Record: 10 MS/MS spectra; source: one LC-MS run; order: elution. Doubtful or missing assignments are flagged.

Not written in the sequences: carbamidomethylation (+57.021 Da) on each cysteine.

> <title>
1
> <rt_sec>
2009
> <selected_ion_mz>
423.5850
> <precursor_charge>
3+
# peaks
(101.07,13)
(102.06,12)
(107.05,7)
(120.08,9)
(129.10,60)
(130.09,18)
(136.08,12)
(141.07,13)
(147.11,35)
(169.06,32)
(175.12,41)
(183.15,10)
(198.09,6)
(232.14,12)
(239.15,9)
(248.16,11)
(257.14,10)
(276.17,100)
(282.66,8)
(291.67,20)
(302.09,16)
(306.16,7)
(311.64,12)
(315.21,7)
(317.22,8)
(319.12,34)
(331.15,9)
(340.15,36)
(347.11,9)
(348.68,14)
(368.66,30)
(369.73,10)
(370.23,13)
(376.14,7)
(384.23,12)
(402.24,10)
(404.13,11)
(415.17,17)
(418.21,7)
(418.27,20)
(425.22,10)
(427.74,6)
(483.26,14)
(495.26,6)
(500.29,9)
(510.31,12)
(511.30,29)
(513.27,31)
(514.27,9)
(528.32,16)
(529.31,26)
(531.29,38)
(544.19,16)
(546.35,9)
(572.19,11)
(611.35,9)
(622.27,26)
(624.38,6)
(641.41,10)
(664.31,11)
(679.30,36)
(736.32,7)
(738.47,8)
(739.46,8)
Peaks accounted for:
ion	m/z
immonium Q	101.07
immonium E	102.06
y1-H2O	129.10
y1-NH3	130.09
y1	147.11
b5-H2O^2	257.14
b6-NH3^2	306.16
b3	315.21
y3	317.22
y7^2	369.73
b4-H2O	384.23
b4	402.24
y5-H2O	510.31
y5-NH3	511.30
b5-H2O	513.27
y5	528.32
b5	531.29
y6-NH3	624.38
y6	641.41
y7	738.47
Possible identities:
#1 KSVSEPLQT[Dehydrated]GLK: medium, 65%

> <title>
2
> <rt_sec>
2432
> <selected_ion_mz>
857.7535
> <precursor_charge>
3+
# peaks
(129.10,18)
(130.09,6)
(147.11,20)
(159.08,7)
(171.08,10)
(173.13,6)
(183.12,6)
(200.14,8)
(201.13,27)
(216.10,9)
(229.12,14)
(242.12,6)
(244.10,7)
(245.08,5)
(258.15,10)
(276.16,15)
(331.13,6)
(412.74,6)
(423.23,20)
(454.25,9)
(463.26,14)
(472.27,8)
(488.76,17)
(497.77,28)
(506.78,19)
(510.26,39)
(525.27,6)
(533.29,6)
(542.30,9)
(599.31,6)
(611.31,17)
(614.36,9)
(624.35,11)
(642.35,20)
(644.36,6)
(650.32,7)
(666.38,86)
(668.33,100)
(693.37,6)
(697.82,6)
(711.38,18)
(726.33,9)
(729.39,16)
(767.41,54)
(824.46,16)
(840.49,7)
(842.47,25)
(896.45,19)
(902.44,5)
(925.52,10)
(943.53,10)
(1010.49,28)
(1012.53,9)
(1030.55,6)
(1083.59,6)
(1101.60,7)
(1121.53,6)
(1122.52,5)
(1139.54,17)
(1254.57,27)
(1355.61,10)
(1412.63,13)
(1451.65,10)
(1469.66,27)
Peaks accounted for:
ion	m/z
y1-H2O	129.10
y1-NH3	130.09
y1	147.11
internal SA	159.08
internal AK	200.14
a2	201.13
internal SAG	216.10
b2	229.12
internal EN	244.10
internal DE	245.08
y2-H2O	258.15
y2	276.16
internal GGTD	331.13
b8-H2O^2	412.74
y3	423.23
b9-H2O^2	463.26
b9^2	472.27
b10-H2O^2	506.78
y4	510.26
b5-H2O	525.27
b11-H2O^2	542.30
y5	611.31
a6	614.36
b6-H2O	624.35
b6	642.35
y6-H2O	650.32
y6	668.33
y13-H2O^2	697.82
b7-H2O	711.38
y14-H2O^2	726.33
b7	729.39
y7	767.41
b8-H2O	824.46
b8	842.47
y8	896.45
b9-H2O	925.52
y9	1010.49
b10	1030.55
b11	1101.60
y10-H2O	1121.53
y10-NH3	1122.52
y10	1139.54
y11	1254.57
y12	1355.61
y13	1412.63
y14-H2O	1451.65
y14	1469.66
Possible identities:
#1 EVAKDVSITSAGGTDENEVGTSFEK isolated at M+1: high, 99%
Molecular formula: C107H172N28O45; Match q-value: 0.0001; Residues the ladder does not order: E1-V2, A3-V6

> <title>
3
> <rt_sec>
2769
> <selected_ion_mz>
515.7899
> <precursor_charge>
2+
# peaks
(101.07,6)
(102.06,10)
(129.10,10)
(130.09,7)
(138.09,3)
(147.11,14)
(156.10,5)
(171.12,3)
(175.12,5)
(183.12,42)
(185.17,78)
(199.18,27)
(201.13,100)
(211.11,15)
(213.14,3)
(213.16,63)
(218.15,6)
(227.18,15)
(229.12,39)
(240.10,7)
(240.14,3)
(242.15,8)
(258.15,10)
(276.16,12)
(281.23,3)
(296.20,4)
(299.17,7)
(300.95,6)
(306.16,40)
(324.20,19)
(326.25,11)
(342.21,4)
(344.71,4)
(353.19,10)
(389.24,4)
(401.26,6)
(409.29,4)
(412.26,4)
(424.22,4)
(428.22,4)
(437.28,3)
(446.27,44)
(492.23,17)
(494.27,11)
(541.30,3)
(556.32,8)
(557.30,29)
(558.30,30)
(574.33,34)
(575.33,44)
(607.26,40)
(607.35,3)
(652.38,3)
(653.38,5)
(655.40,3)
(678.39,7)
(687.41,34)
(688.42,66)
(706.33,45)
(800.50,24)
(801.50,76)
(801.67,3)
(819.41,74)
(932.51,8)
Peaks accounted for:
ion	m/z
immonium Q	101.07
immonium E	102.06
y1-H2O	129.10
y1-NH3	130.09
y1	147.11
y2-NH3	201.13
y2	218.15
b2	240.10
b3	353.19
b4	424.22
y4	494.27
y5	607.35
y6	678.39
Possible identities:
#1 [Glu->pyro-Glu]-EQIAIFEAK: low, 40%

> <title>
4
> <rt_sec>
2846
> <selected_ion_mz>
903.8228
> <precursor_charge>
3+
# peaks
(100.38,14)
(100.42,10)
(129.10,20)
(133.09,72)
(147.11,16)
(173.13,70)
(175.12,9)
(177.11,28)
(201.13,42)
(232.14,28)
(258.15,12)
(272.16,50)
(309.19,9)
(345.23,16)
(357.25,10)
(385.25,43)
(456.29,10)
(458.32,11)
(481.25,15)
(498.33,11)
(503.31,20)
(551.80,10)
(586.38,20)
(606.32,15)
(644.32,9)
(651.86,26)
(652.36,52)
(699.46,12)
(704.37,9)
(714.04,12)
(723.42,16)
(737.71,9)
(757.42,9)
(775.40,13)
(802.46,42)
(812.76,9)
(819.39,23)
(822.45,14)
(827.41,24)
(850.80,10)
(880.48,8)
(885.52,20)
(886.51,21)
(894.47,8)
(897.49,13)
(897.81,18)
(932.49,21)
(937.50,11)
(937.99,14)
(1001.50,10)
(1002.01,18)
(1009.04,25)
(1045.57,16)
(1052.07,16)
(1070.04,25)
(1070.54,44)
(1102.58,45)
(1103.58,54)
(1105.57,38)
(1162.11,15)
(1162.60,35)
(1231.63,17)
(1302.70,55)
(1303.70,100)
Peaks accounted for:
ion	m/z
y1-H2O	129.10
y1	147.11
y2-H2O	258.15
b3	272.16
a4	357.25
b4	385.25
b5	498.33
y5	606.32
y21^3	812.76
y14^2	822.45
b9-NH3	932.49
y17^2	1001.50
y17^2 iso1	1002.01
y18^2	1070.04
y18^2 iso1	1070.54
y19^2	1105.57
Possible identities:
#1 SALLIAHQDDINRVQAQLDQTTEK isolated at M+2: fairly high, 90%
Molecular formula: C114H191N35O41; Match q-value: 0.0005; Residues the ladder does not order: S1-L3, Q8-D10, I11-D19, Q20-E23

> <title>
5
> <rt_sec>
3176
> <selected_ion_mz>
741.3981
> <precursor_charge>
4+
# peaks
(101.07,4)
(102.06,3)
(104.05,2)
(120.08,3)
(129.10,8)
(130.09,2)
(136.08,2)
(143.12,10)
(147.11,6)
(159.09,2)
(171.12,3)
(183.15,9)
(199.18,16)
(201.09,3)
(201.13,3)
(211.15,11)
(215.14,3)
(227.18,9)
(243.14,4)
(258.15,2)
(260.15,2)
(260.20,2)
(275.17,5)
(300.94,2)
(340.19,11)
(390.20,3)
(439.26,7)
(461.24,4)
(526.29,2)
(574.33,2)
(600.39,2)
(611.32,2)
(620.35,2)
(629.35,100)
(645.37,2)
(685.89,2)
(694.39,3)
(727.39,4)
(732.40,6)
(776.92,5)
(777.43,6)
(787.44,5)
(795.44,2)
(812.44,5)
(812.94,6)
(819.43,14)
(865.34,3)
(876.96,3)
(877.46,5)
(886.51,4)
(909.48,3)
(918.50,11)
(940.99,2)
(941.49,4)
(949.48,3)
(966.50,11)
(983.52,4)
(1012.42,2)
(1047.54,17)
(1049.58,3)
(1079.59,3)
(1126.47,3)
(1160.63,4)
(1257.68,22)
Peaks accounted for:
ion	m/z
immonium Q	101.07
immonium E	102.06
immonium M	104.05
immonium F	120.08
y1-H2O	129.10
y1-NH3	130.09
y1	147.11
b2	260.15
y2	260.20
y6	694.39
b13^2	727.39
b14^2	776.92
y7-H2O	777.43
y7	795.44
b15^2	812.44
b15^2 iso1	812.94
b16^2	876.96
b16^2 iso1	877.46
y8	909.48
b17^2	940.99
b17^2 iso1	941.49
y9-NH3	949.48
y9	966.50
y10	1079.59
Possible identities:
#1 MKLIDVTNNHSSLVAEQLGNTDATFIK isolated at M+3: fairly high, 90%
Molecular formula: C128H211N35O43S; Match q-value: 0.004; Residues the ladder does not order: M1-K2, L3-L13, D22-F25

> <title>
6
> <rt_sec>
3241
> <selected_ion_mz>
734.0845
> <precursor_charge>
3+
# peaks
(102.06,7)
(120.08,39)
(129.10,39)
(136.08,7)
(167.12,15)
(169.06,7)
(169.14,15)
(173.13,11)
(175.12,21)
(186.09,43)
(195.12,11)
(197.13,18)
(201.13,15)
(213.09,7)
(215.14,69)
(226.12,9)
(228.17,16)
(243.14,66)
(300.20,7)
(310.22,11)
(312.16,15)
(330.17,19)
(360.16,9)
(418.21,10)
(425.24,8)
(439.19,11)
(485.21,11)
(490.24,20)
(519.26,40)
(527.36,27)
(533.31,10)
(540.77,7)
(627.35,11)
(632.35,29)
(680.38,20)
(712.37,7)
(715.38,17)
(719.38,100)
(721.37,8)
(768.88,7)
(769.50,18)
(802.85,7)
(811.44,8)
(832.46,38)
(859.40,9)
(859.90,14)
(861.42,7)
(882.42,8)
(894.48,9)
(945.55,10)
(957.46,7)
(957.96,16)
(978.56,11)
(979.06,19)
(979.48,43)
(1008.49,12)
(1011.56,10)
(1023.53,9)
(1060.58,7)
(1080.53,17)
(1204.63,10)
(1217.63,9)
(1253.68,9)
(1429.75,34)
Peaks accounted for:
ion	m/z
immonium E	102.06
internal VP-CO	169.14
internal SI-CO	173.13
y1	175.12
internal QG	186.09
internal VP	197.13
internal SI	201.13
a2	215.14
internal PQ	226.12
internal VK	228.17
b2	243.14
internal SIV	300.20
b3-H2O	312.16
b3	330.17
y3	418.21
b4-H2O	425.24
internal PQGSD	485.21
y4	519.26
b12^2	627.35
y5	632.35
y13^2	715.38
y6	719.38
y7	832.46
y8	945.55
y18^2	978.56
y18^2 iso1	979.06
y9	1060.58
y11	1204.63
b12	1253.68
y13	1429.75
Possible identities:
#1 IESIVKVPQGSDLLSITQDR isolated at M+2: high, 99%
Molecular formula: C95H164N26O33; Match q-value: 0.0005; Residues the ladder does not order: I1-E2, I4-V7, P8-Q9, G10-S11, Q18-D19

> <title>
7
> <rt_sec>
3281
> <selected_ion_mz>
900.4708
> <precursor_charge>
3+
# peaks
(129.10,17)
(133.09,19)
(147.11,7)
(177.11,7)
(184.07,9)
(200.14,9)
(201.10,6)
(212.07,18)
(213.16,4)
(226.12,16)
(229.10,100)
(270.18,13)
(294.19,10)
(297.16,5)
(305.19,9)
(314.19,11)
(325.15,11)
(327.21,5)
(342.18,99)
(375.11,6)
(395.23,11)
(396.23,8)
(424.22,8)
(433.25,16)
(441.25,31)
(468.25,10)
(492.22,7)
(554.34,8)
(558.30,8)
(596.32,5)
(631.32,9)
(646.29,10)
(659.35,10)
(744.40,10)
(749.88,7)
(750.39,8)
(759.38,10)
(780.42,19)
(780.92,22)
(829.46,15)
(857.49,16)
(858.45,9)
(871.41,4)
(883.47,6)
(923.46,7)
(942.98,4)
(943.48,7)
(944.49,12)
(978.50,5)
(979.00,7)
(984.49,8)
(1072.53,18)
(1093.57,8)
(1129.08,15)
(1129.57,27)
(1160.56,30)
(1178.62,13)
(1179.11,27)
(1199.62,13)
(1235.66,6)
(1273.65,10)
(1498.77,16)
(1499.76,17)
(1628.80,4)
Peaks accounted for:
ion	m/z
y1-H2O	129.10
y1	147.11
internal AK	200.14
a2	201.10
b2-NH3	212.07
internal IV	213.16
internal PQ	226.12
b2	229.10
internal VLG	270.18
y2	294.19
a3	314.19
b3-NH3	325.15
internal NIV	327.21
b3	342.18
y3	395.23
b4-NH3	424.22
b4	441.25
internal EPQI	468.25
b5	554.34
y4	558.30
y5	659.35
y13^2	749.88
y13^2 iso1	750.39
y7	829.46
y16^2	942.98
y16^2 iso1	943.48
y8	944.49
y17^2	978.50
y17^2 iso1	979.00
y19^2	1072.53
y20^2	1129.08
y20^2 iso1	1129.57
y10	1160.56
b11	1199.62
y11	1273.65
y13	1498.77
y13 iso1	1499.76
Possible identities:
#1 NNIVLGMAKEEPQISEDGLTYTFK isolated at M+2: high, 99%
Molecular formula: C119H189N29O40S; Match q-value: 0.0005; Residues the ladder does not order: G6-M7, K9-E11, P12-Q13, S15-E16, G18-L19

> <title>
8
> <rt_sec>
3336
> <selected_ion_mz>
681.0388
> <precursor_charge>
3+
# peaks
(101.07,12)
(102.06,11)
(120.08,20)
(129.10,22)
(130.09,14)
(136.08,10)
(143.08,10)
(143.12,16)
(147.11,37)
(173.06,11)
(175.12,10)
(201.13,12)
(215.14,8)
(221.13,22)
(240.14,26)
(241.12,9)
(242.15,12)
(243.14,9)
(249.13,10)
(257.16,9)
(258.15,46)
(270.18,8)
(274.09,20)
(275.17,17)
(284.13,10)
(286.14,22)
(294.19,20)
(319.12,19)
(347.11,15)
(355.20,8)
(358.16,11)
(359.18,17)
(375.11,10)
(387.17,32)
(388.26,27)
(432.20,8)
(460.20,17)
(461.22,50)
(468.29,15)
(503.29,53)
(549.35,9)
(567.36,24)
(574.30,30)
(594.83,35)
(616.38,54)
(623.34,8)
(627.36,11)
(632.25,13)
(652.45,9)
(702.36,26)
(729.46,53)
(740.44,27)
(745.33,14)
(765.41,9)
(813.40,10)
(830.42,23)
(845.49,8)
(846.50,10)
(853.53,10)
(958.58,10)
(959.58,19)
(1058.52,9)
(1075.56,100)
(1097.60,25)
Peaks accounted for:
ion	m/z
immonium Q	101.07
immonium E	102.06
b2-H2O^2	120.08
y1	175.12
b2-NH3	240.14
internal GAI	242.15
b2	257.16
internal LED	358.16
y4	461.22
y5	574.30
b6	627.36
y6	702.36
b7	740.44
y7-NH3	813.40
y7	830.42
b8	853.53
b10	1097.60
Possible identities:
#1 KQLEGAILEDIQQIGNDR isolated at M+1: high, 99%
Molecular formula: C86H146N26O31; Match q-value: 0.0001; Residues the ladder does not order: K1-Q2, L3-A6, E9-D10, G15-D17

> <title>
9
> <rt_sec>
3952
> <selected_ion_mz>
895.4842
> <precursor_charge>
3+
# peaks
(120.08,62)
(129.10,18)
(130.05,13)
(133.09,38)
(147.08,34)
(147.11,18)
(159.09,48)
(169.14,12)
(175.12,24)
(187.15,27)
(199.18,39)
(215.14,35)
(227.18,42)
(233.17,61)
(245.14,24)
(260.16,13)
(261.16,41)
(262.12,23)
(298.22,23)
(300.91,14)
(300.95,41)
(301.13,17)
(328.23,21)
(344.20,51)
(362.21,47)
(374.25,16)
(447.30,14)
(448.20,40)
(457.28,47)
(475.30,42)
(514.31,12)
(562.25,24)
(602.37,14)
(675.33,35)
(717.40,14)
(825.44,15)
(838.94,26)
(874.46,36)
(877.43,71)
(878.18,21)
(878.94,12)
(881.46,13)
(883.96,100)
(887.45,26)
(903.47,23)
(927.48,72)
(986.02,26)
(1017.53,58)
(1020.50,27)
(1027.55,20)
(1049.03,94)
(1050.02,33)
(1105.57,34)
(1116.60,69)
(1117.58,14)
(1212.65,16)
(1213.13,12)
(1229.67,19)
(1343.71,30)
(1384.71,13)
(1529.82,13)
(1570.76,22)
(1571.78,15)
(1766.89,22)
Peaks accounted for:
ion	m/z
immonium F	120.08
y1-H2O	129.10
y1	147.11
immonium W	159.09
internal IT-CO	187.15
internal LL-CO	199.18
internal IT	215.14
internal LL	227.18
a2	233.17
b2	261.16
internal ITL	328.23
b3-H2O	344.20
b3	362.21
a4	447.30
b4-H2O	457.28
b4	475.30
y15^2	883.96
y16^2	927.48
y17^2	1020.50
y8	1027.55
y18^2	1049.03
y19^2	1105.57
y21^2	1212.65
b21^2	1213.13
y11	1384.71
Possible identities:
#1 FITLLGWSPVGEDEIFSKEEFIK: high, 99%
Molecular formula: C128H190N26O37; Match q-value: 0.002; Residues the ladder does not order: F1-I2, P9-E12, D13-I15, F16-F21

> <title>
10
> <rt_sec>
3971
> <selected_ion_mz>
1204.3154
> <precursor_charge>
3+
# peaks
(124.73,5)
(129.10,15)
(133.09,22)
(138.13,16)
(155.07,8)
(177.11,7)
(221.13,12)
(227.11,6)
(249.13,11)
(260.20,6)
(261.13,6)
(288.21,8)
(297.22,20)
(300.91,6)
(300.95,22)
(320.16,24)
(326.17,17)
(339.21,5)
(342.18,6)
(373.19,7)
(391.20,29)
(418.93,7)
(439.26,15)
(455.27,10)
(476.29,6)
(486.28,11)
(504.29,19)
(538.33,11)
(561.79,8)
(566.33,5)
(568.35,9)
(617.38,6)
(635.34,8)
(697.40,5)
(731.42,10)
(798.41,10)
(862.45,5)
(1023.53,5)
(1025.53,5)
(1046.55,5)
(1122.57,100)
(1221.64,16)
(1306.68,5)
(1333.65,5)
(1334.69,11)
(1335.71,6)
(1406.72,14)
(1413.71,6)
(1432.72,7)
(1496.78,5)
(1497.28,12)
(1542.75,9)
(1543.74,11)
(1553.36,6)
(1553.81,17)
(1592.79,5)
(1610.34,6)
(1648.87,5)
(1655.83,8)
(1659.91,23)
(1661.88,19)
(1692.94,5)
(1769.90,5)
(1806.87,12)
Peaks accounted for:
ion	m/z
a2	221.13
internal PE	227.11
b2	249.13
internal PY	261.13
y2	288.21
b3	320.16
internal PEV	326.17
b4-H2O	373.19
b4	391.20
internal IPEV	439.26
a5	476.29
b5-H2O	486.28
b5	504.29
internal PEVLV	538.33
y10^2	561.79
y7	731.42
y8	862.45
b9	1023.53
y9	1025.53
y10	1122.57
y11	1221.64
b12-H2O	1333.65
b28^2	1497.28
y28^2	1553.81
y29^2	1610.34
y15	1659.91
Possible identities:
#1 TFAAILENYQQ[Deamidated]ADGSVKIPEVLVPYMGGVTEIR isolated at M+1: very low, 30%
#2 TFAAILENYQ[Deamidated]QADGSVKIPEVLVPYMGGVTEIR isolated at M+1: very low, 30%
#3 TFAAILENYQQADGSVKIPEVLVPYMGGVTEIR isolated at M+2: very low, 20%
#4 TFAAILEN[Deamidated]YQQADGSVKIPEVLVPYMGGVTEIR isolated at M+1: very low, 10%
Either deamidation, or the instrument picked a heavier isotope.

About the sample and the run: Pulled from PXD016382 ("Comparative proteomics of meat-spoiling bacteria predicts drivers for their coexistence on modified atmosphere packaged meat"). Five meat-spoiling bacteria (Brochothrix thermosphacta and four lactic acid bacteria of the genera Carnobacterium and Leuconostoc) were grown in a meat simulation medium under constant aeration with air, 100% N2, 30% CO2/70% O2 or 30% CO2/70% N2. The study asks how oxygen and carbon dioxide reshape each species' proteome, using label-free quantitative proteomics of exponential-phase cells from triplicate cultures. Experimental condition: material: bacterial cells; medium: meat simulation medium; time: exponential growth phase. Enzyme used for proteolysis: trypsin. Instrument: Q Exactive HF-X (fragmentation by HCD).